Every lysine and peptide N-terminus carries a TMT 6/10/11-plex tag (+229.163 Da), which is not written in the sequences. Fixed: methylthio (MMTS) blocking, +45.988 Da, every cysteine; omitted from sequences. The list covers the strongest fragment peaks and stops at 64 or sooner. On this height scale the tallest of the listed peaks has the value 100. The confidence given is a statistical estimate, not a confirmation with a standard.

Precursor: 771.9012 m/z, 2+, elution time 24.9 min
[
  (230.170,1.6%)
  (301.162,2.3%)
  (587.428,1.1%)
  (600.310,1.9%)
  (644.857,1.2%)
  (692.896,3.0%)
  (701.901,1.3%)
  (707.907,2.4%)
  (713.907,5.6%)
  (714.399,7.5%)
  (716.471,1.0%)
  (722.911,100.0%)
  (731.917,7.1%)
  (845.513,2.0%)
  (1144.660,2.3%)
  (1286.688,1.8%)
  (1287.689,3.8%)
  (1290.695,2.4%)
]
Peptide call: KEELGEGS[+79.9663]R (0.65)
Identified fragments:
[
  (230.170,1.6%) (whole tag)
  (301.162,2.3%) (y3-H3PO4)
  (587.428,1.1%) (b1)
  (600.310,1.9%) (y6-H3PO4)
  (644.857,1.2%) (n/a)
  (692.896,3.0%) (n/a)
  (701.901,1.3%) (n/a)
  (707.907,2.4%) (n/a)
  (713.907,5.6%) (n/a)
  (714.399,7.5%) (n/a)
  (716.471,1.0%) (b2)
  (722.911,100.0%) (precursor-H3PO4^2)
  (731.917,7.1%) (n/a)
  (845.513,2.0%) (b3)
  (1144.660,2.3%) (b6)
  (1286.688,1.8%) (n/a)
  (1287.689,3.8%) (n/a)
  (1290.695,2.4%) (n/a)
]

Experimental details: This sample is of Mus musculus origin. The sample: strain: C57BL/6J; material: quadriceps muscle; extract: TiO2 phosphopeptide enrichment (acetyl-lysine flow-through); sex: male; mixed groups: young, aged, aged + Corylin, pooled reference. Cleaved with trypsin. The measurements were made on Orbitrap Fusion Lumos.